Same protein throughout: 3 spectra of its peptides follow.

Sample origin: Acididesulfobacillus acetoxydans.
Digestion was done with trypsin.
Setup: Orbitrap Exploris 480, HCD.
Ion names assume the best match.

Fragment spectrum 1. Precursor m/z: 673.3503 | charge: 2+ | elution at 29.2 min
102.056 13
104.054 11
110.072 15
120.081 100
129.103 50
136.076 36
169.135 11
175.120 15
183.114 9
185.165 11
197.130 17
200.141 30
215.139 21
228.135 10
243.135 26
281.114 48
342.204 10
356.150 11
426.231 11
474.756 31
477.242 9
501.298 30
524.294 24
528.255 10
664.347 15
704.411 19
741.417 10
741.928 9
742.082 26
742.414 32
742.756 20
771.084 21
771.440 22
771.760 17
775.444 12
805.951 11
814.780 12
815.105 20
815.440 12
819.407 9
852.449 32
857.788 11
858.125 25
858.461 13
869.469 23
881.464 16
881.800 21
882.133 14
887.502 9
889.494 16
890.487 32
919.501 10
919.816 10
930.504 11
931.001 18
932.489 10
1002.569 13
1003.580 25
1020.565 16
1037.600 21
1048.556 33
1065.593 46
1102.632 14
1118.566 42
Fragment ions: 281.11 y2 | 477.24 y4 | 819.41 y7 | 932.49 y8 | 1118.57 y9 | 228.14 b2 | 342.20 b5^2+ | 869.47 b7 | 1065.59 b9 | 852.45 b7-17 | 426.23 b7-18^2+ | 474.76 b8-18^2+ | 1048.56 b9-17 | 524.29 b9-18^2+ | 200.14 a2 | 1037.60 a9 | 664.35 precursor-18^2+ | 102.06 imm. E | 120.08 imm. F
Likeliest peptide: QVWLRGEPVFD, probability 99%

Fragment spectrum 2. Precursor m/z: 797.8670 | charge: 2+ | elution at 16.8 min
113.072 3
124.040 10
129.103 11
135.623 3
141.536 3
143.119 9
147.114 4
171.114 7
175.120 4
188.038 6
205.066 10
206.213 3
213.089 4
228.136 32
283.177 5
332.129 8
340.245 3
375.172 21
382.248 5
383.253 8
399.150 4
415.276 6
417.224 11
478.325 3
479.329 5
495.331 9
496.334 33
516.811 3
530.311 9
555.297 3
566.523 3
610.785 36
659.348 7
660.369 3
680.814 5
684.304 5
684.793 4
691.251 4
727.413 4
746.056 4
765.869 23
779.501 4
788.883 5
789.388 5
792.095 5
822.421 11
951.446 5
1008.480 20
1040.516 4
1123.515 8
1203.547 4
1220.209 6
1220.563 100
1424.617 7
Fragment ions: 175.12 y1 | 417.22 y4 | 530.31 y5 | 659.35 y6 | 822.42 y7 | 1008.48 y9 | 1123.52 y10 | 1220.56 y11 | 610.79 y11^2+ | 684.30 y12^2+ | 1424.62 y13 | 171.11 b2 | 228.14 b3 | 375.17 b4 | 1203.55 y11-17 | 143.12 a2 | 765.87 precursor-64^2+ | 205.07 internal-GM[Oxidation] | 213.09 internal-PD
Likeliest peptide: AVGM[Oxidation]PDGEYELGGQR, probability 99%

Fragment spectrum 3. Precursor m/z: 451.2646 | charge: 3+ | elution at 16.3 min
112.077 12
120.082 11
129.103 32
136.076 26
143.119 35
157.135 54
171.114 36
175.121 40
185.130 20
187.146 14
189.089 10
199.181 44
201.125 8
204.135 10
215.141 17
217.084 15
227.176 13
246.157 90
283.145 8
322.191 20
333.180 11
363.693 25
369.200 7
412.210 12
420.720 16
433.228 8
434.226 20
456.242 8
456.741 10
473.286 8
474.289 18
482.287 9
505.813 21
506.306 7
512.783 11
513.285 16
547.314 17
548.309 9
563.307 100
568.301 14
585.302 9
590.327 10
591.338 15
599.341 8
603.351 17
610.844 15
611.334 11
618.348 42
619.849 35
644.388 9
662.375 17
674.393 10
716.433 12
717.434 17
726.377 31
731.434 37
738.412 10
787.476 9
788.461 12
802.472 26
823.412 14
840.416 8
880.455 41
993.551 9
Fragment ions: 175.12 y1 | 246.16 y2 | 420.72 y7^2+ | 456.24 y8^2+ | 512.78 y9^2+ | 563.31 y10^2+ | 619.85 y11^2+ | 227.18 b2 | 823.41 y7-17 | 412.21 y7-17^2+ | 610.84 y11-18^2+ | 611.33 y11-17^2+ | 199.18 a2
Likeliest peptide: ILTLAPERPDAR, probability 99%
Probably co-isolated: ALSELNPM[Oxidation]LGHR, charge 3, m/z 451.91; its peaks: 185.13 b2 | 369.20 y3 | 482.29 y4 | 726.38 y6 | 840.42 y7

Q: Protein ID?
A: N-acetylglucosamine-6-phosphate deacetylase (DEACI_2009, A0A8S0W901).

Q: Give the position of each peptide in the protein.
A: ILTLAPERPDAR (191-202), AVGMPDGEYELGGQR (302-316), QVWLRGEPVFD (395-405).

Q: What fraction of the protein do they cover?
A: Covered: 38 of 405 residues = 9%.